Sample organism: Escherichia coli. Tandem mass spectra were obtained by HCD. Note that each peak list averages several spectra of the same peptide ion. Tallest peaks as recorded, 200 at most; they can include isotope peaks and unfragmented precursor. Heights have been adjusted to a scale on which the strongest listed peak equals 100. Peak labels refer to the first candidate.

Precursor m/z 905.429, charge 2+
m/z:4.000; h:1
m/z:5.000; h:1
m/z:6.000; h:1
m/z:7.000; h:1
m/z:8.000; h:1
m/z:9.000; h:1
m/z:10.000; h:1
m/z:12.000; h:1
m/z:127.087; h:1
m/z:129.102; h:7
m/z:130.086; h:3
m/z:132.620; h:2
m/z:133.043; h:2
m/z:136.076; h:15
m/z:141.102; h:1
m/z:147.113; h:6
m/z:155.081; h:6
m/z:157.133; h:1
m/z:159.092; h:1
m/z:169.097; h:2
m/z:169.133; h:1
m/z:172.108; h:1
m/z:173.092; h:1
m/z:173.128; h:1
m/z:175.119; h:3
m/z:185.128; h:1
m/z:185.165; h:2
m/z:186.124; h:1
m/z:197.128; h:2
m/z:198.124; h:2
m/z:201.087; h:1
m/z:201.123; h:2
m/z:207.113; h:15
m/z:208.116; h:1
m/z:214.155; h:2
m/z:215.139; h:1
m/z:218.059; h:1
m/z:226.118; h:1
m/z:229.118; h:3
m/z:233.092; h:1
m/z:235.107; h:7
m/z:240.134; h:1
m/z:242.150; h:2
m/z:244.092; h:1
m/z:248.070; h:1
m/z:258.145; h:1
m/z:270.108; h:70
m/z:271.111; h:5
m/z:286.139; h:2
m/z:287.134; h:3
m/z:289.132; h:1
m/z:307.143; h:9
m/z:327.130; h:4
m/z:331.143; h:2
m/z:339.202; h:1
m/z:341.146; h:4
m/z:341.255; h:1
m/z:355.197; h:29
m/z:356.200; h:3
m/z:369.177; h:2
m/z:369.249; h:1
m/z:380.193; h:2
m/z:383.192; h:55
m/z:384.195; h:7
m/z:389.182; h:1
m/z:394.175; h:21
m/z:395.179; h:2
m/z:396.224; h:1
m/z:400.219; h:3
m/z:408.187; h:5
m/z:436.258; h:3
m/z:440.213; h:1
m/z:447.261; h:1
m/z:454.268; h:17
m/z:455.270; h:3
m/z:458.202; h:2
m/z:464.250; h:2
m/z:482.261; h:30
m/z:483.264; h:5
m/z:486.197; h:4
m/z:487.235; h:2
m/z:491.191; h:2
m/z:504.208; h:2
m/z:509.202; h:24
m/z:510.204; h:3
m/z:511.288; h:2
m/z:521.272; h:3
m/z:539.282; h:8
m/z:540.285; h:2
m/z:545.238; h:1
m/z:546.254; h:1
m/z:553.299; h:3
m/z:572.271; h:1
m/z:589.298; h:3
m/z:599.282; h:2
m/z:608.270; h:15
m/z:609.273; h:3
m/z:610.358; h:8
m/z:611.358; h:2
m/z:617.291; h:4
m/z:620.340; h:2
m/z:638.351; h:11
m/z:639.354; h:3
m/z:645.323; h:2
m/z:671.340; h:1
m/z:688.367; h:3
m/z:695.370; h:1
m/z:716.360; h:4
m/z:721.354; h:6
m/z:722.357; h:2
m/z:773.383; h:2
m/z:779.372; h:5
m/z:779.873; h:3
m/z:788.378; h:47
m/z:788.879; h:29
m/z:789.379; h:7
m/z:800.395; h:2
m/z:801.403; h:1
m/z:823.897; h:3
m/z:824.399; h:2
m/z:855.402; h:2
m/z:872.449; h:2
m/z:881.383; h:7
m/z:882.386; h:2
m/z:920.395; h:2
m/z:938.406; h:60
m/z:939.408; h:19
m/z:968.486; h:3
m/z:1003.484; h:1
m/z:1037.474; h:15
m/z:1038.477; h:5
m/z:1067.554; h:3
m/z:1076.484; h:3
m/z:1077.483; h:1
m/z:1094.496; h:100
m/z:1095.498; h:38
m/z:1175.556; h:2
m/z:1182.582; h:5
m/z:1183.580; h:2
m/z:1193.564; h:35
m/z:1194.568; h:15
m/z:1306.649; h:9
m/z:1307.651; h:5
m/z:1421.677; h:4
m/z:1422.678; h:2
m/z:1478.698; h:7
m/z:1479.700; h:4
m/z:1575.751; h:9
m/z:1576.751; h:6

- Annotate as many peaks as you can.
  - 147.113: y1 +K
- 307.143: y2 +C[+57.0215]
- 394.175: y3 +S
- 509.202: y4 +D
- 608.270: y5 +V
- 721.354: y6 +I
- 881.383: y7 +C[+57.0215]
- 938.406: y8 +G
- 1037.474: y9 +V
- 1094.496: y10 +G
- 1193.564: y11 +V
- 1306.649: y12 +L
- 1421.677: y13 +D
- 1478.698: y14 +G
- 1575.751: y15 +P
- 788.378: y15^2
- 823.897: y16^2 +A
- 235.107: b2 +YA
- 389.182: b4 +PG
- 504.208: b5 +D
- 617.291: b6 +L
- 716.360: b7 +V
- 773.383: b8 +G
- 872.449: b9 +V
- 129.102: y1-H2O
- 130.086: y1-NH3
- 289.132: y2-H2O
- 491.191: y4-H2O
- 920.395: y8-H2O
- 1076.484: y10-H2O
- 1175.556: y11-H2O
- 779.372: y15-H2O^2
- 486.197: b5-H2O
- 599.282: b6-H2O
- 207.113: a2
- 589.298: a6
- 688.367: a7
- 127.087: internal-PG-CO
- 141.102: internal-AP-CO
- 155.081: internal-PG
- 169.097: internal-AP
- 201.123: internal-DL-CO
- 218.059: internal-GC[+57.0215]
- 226.118: internal-APG
- 229.118: internal-DL
- 248.070: internal-SC[+57.0215]
- 270.108: internal-PGD
- 286.139: internal-GDL
- 331.143: internal-GC[+57.0215]I
- 341.146: internal-APGD
- 369.249: internal-LVGV
- 383.192: internal-PGDL
- 482.261: internal-PGDLV
- 539.282: internal-PGDLVG
- 133.043: imm. C(cam)
- 136.076: imm. Y
- 208.116: a2 M+1
- 271.111: internal-PGD M+1
- 384.195: internal-PGDL M+1
- 395.179: y3 M+1
- 483.264: internal-PGDLV M+1
- 510.204: y4 M+1
- 540.285: internal-PGDLVG M+1
- 609.273: y5 M+1
- 722.357: y6 M+1
- 779.873: y15-H2O^2 M+1
- 788.879: y15^2 M+1
- 789.379: y15^2 M+2
- 824.399: y16^2 M+1
- 882.386: y7 M+1
- 939.408: y8 M+1
- 1038.477: y9 M+1
- 1077.483: y10-H2O M+1
- 1095.498: y10 M+1
- 1194.568: y11 M+1
- 1307.651: y12 M+1
- 1422.678: y13 M+1
- 1479.700: y14 M+1
- 1576.751: y15 M+1

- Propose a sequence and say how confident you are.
  YAPGDLVGVGC[+57.0215]IVDSC[+57.0215]K
Conf.: 99%
Also possible: none close

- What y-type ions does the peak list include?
  y1, y2, y3, y4, y5, y6, y7, y8, y9, y10, y11, y12, y13, y14, y15 and y16.

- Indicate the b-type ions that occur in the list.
  b2, b4, b5, b6, b7, b8 and b9.